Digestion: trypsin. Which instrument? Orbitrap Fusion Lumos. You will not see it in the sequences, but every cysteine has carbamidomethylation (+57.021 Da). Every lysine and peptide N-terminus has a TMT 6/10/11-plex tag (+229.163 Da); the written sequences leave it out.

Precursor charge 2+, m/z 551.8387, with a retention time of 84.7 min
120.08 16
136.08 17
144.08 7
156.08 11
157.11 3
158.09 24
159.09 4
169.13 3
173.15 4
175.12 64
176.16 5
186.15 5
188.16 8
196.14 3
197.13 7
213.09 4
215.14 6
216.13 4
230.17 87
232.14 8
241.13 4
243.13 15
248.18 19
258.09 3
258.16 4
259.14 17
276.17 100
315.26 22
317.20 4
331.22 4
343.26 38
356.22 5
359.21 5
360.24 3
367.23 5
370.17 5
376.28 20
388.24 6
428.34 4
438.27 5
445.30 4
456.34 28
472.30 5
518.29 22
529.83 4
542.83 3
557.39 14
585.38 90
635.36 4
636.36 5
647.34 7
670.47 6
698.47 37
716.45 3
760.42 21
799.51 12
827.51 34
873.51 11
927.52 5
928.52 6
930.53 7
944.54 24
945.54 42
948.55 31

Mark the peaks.
- y1, 175.12
- y2, 276.17
- y4, 518.29
- y5, 647.34
- y6, 760.42
- b1, 343.26
- b2, 456.34
- b3, 585.38
- b4, 698.47
- b5, 827.51
- y1-H2O, 157.11
- y1-NH3, 158.09
- y2-H2O, 258.16
- y2-NH3, 259.14
- a1, 315.26
- a2, 428.34
- a3, 557.39
- a4, 670.47
- a5, 799.51
- precursor-H2O++, 542.83
- LE-CO internal, 215.14
- LE internal, 243.13
- LEL internal, 356.22
- tag ion, 230.17

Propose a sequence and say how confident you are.
LLELETR (99%)

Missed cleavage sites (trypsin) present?
No missed sites.

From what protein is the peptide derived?
Citron Rho-interacting kinase (Cit, P49025), residues 892 to 898.